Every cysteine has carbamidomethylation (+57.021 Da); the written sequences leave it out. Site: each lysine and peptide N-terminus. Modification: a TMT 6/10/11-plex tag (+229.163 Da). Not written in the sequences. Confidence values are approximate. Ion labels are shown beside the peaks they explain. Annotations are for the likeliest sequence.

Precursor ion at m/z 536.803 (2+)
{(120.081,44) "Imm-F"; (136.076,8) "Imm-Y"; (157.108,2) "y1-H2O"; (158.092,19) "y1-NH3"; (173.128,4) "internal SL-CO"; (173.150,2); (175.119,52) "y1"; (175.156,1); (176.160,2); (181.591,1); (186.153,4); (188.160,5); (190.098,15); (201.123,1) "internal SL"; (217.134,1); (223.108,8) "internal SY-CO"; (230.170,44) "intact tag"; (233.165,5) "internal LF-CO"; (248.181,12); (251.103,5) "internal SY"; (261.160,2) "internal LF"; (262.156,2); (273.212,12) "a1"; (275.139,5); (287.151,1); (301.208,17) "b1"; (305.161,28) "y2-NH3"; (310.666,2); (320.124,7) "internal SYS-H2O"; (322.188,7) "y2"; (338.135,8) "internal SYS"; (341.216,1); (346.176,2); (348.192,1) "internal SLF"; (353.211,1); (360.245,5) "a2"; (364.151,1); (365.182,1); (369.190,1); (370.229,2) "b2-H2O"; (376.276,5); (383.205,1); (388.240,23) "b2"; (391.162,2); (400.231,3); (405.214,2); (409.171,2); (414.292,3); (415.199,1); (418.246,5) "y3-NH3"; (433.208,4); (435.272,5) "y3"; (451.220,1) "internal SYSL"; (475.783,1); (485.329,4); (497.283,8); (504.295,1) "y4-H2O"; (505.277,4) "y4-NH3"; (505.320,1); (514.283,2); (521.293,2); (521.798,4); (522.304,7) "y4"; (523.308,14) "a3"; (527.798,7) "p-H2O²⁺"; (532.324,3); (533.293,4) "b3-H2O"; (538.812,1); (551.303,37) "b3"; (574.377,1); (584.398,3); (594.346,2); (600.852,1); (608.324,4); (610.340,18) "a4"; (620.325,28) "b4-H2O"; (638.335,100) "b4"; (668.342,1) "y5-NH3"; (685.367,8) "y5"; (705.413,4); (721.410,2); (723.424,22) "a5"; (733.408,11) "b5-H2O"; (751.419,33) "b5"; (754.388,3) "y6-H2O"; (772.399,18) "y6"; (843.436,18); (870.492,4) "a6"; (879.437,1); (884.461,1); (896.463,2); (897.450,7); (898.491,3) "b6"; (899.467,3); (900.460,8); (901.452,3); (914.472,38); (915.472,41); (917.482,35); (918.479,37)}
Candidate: ASYSLFR, almost certain, 99%
Formula: C47[13C]4H78N11[15N]O13; Matched intensity: 66%; Bond coverage: 6 of 6; Source protein: Very-long-chain 3-oxoacyl-CoA reductase (Hsd17b12, Q6P7R8); Protein positions: 26-32; Measured neutral mass: 1071.591 Da; Order not shown by the fragments: none

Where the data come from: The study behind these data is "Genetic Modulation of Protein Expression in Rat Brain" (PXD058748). Source organism: Rattus norvegicus. The sample: material: whole brain. The peptides come from proteins digested with trypsin. The peptide ions were fragmented by HCD; the mass spectrometer was Orbitrap Fusion.